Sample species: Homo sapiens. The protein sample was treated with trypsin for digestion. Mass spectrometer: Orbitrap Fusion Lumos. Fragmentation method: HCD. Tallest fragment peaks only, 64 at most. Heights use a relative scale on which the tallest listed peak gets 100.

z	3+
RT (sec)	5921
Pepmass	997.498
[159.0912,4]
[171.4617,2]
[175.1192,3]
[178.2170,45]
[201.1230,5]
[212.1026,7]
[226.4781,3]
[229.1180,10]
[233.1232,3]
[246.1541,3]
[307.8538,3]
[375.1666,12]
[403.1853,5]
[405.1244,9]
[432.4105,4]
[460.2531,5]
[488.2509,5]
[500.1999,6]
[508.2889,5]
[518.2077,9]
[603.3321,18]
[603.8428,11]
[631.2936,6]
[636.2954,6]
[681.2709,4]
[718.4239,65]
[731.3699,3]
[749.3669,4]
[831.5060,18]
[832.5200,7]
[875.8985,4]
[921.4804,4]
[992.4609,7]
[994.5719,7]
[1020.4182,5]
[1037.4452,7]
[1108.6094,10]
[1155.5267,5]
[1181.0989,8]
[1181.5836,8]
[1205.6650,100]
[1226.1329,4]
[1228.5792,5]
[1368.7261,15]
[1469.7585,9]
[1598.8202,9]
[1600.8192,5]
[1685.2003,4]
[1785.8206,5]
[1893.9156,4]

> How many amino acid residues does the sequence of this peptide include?
Length: 24 residues.

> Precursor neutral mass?
It is 2989.472 Da, since (m/z − 1.00728) × 3 gives that value.

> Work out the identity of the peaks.
y1 +R (175.1192), y2 +A (246.1541), y4 +YV (508.2889), y6 +PL (718.4239), y7 +L (831.5060), y8 +Y (994.5719), y9 +N (1108.6094), y10 +P (1205.6650), y10(2+) (603.3321), y11 +Y (1368.7261), y12 +T (1469.7585), y13 +E (1598.8202), b2 +LD (229.1180), b4 +SS (403.1853), b5 +D (518.2077), b6 +I (631.2936), b9 +YNE (1037.4452), b14 (1785.8206), b5-18 (500.1999), b9-17 (1020.4182), a2 (201.1230), internal PN (212.1026), internal YPN (375.1666), internal DSSD (405.1244), internal PNYL (488.2509), internal K[GG]ETY (636.2954)

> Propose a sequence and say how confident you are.
1) LDSSDIYNELK[GG]ETYPNYLPLYVAR (firm)

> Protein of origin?
Tripeptidyl-peptidase 2 (TPP2, P29144), residues 1036 to 1059.

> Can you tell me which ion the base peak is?
For m/z 1205.6650, the assignment is y10: the last 10 residues (PNYLPLYVAR), charge 1+.

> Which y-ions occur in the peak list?
y1, y2, y4, y6, y7, y8, y9, y10, y11, y12 and y13.

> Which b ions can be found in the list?
b2, b4, b5, b6, b9 and b14.